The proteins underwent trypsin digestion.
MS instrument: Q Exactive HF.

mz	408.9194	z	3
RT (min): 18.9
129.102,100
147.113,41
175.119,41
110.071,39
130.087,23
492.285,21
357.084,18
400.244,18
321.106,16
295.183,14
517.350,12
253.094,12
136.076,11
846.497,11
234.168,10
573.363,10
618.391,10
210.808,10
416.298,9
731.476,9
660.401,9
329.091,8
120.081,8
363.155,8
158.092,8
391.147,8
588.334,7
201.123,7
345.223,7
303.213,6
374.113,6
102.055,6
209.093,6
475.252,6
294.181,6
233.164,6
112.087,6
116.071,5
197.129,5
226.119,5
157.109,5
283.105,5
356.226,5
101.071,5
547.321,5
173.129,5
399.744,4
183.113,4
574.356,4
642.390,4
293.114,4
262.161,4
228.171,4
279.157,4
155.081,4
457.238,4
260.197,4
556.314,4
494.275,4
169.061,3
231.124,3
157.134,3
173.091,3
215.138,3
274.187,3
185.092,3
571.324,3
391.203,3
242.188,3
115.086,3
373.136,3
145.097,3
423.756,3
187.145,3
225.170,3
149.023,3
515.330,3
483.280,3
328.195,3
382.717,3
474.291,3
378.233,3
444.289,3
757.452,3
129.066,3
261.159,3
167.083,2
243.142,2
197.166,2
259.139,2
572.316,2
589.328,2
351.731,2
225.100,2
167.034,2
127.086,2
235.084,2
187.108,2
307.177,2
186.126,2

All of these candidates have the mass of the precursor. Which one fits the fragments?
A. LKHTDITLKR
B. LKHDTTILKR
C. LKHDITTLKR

Final answer: C, LKHDITTLKR. How many b and y ions match? 8 for A, 9 for B and 11 for C.

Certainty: 99%
Ions assigned: y1 175.119, y2 303.213, y3 416.298, y4 517.350, y5 618.391, y6 731.476, y7 846.497, y7(2+) 423.756, y8(2+) 492.285, b2 242.188, b4 494.275, y1-H2O 157.109, y1-NH3 158.092, y8-H2O(2+) 483.280, y9-H2O(2+) 547.321, Imm-H 110.071, Imm-R-NH3 112.087